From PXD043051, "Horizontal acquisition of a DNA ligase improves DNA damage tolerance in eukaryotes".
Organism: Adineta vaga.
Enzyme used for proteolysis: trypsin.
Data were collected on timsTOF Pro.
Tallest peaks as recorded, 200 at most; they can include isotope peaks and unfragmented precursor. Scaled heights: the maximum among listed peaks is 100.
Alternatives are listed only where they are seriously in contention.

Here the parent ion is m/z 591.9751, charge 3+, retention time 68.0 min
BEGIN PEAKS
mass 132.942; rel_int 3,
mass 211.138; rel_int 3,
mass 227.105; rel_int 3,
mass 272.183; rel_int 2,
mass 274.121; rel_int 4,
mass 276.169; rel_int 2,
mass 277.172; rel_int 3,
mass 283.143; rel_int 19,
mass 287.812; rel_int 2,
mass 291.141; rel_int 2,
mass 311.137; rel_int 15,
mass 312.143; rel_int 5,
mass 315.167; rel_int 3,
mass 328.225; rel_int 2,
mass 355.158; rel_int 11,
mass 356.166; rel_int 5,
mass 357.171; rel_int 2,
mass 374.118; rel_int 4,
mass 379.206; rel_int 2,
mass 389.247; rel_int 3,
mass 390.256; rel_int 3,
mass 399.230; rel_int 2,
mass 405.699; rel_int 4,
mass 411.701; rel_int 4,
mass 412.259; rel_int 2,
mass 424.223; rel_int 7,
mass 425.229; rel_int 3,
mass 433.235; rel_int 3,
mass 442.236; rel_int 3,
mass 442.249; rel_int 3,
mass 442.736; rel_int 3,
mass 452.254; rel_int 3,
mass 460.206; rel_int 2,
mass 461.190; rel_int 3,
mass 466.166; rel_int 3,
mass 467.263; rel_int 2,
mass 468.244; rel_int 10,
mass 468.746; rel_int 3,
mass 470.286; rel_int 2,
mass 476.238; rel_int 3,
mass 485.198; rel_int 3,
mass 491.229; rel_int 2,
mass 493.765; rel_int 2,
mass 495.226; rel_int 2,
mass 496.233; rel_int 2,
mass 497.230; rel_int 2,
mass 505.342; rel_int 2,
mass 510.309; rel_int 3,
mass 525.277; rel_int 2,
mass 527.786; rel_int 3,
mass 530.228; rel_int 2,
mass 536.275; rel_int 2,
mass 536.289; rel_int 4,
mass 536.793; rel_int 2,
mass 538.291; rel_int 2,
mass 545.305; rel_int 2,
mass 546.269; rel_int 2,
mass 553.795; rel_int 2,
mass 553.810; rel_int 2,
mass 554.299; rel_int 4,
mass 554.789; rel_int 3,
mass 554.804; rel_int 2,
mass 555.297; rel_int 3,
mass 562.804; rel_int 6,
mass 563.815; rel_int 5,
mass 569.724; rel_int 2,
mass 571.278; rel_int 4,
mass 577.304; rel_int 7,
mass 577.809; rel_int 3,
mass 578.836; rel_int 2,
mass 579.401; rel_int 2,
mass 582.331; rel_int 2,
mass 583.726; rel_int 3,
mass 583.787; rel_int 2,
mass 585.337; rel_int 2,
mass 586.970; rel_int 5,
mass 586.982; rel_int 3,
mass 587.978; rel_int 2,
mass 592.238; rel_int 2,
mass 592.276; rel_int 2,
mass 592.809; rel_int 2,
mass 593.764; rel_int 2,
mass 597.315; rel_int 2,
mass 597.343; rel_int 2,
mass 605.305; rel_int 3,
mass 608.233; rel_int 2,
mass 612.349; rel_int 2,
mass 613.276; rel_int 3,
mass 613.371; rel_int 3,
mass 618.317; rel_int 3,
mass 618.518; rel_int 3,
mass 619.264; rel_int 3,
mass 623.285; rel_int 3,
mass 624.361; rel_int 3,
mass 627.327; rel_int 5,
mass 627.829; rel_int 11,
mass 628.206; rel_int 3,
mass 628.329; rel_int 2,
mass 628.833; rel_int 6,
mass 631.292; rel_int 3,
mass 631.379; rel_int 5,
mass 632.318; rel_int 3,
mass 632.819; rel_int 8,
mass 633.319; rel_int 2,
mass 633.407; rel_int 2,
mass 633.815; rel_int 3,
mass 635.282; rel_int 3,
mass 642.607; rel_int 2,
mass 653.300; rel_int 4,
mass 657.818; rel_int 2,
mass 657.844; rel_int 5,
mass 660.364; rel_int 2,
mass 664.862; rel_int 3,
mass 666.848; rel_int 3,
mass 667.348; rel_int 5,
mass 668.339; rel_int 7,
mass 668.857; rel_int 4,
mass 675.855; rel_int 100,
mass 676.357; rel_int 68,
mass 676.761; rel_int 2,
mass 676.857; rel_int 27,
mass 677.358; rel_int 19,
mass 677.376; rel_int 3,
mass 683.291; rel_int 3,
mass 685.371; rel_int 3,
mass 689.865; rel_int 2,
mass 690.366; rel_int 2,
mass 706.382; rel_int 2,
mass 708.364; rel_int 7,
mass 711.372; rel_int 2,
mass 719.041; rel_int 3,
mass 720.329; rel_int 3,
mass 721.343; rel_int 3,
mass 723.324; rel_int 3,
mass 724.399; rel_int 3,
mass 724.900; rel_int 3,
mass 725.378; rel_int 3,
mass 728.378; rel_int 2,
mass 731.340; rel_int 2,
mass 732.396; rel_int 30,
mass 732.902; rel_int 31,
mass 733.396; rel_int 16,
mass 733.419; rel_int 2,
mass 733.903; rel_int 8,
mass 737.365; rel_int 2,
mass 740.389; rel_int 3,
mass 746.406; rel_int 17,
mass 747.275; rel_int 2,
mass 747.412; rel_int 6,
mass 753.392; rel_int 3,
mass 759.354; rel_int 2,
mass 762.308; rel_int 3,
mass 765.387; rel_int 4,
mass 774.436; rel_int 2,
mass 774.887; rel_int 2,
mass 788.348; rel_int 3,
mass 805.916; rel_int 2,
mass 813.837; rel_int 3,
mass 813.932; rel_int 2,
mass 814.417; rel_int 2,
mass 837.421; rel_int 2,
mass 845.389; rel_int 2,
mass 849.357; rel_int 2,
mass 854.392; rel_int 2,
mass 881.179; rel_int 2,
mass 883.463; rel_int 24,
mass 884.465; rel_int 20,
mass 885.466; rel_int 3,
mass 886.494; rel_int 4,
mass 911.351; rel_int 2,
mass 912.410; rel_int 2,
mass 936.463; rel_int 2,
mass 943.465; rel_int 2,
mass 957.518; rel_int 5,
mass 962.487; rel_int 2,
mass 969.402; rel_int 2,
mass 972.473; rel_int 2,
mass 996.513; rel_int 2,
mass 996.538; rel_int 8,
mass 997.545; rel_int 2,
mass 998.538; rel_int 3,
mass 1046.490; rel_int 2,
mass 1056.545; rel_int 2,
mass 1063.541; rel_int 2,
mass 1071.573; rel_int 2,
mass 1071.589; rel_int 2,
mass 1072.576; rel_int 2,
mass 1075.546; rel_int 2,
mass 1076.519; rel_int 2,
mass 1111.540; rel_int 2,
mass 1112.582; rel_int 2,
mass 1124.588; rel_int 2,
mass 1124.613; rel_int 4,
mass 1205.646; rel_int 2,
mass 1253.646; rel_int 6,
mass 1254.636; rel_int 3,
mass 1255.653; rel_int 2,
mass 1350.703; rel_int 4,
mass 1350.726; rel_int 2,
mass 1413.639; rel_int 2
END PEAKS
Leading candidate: no reliable match
Measured neutral mass: 1772.903 Da